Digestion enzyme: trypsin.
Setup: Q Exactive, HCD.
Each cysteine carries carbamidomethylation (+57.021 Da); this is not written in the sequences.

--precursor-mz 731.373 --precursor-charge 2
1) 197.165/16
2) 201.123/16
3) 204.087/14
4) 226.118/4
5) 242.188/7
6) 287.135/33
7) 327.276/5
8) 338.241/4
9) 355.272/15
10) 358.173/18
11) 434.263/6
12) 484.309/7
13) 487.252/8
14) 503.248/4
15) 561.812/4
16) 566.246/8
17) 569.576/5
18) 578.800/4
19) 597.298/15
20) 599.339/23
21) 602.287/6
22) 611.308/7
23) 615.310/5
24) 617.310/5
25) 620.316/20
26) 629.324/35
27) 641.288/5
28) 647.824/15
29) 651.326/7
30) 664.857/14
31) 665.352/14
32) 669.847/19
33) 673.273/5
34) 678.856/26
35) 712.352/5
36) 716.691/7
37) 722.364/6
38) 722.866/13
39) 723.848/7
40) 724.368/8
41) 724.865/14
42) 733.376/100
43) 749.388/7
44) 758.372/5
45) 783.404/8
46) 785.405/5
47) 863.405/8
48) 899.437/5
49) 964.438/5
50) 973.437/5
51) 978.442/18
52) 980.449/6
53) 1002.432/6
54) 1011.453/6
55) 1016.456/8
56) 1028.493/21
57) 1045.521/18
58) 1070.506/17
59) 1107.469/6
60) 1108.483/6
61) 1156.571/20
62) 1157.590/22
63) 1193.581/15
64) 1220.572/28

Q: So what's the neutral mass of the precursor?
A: The calculation (m/z − 1.00728) × 2 returns 1460.731 Da.

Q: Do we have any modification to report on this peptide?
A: Yes, as follows: deamidation on N5.

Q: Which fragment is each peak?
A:
* 629.324 = b11^2
* 1220.572 = y11
* 678.856 = b12^2
* 599.339 = b5
* 1028.493 = b9
* 1156.571 = b10
* 620.316 = b11-H2O^2
* 669.847 = b12-H2O^2
* 978.442 = y9
* 355.272 = b3
* 722.866 = parent-NH3^2
* 863.405 = y8
* 242.188 = b2
* 484.309 = b4
* 434.263 = y4
* 722.364 = parent-H2O^2
* 1011.453 = b9-NH3
* 1107.469 = y10
* 899.437 = b8
* 785.405 = b7
* 327.276 = a3
* 338.241 = b3-NH3
* 578.800 = b10^2

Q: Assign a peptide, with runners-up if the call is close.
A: KIIEN(+0.98)GENEKTVS
Match probability: 99%

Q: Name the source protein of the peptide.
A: Oligoribonuclease, mitochondrial (REXO2, Q9Y3B8), residues 225 to 237.